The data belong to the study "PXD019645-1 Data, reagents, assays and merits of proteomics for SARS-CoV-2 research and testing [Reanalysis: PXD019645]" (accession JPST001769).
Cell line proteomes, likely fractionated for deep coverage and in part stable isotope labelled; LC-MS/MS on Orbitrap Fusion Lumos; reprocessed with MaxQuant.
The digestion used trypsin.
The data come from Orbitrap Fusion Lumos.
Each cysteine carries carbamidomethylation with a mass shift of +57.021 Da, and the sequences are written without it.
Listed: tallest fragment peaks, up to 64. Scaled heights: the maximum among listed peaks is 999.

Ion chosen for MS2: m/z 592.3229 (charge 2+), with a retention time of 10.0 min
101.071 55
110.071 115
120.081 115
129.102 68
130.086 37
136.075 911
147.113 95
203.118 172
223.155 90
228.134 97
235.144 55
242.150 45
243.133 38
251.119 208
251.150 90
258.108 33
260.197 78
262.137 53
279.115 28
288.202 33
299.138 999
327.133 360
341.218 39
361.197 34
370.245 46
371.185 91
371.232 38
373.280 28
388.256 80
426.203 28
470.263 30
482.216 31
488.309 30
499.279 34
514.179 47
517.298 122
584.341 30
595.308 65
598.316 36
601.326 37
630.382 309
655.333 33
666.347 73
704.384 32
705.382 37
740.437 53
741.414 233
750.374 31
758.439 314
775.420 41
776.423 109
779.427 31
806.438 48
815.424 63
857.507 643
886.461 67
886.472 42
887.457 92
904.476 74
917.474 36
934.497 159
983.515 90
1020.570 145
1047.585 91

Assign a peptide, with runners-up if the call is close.
YYVQLEQLK, 0.99

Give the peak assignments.
- imm Q, 101.07
- y1-H2O, 129.10
- y1-NH3, 130.09
- imm Y, 136.08
- y1, 147.11
- int(VQ), 228.13
- int(QL), 242.15
- int(LE), 243.13
- int(EQ), 258.11
- y2, 260.20
- a2, 299.14
- b2, 327.13
- int(VQL), 341.22
- y3-H2O, 370.25
- y3-NH3, 371.23
- y3, 388.26
- b3, 426.20
- int(VQLE), 470.26
- y4, 517.30
- y5, 630.38
- y6-NH3, 741.41
- y6, 758.44
- y7, 857.51
- y8, 1020.57

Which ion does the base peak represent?
The identity of the m/z 299.138 peak is a2: the first 2 residues (YY), charge 1+, minus CO.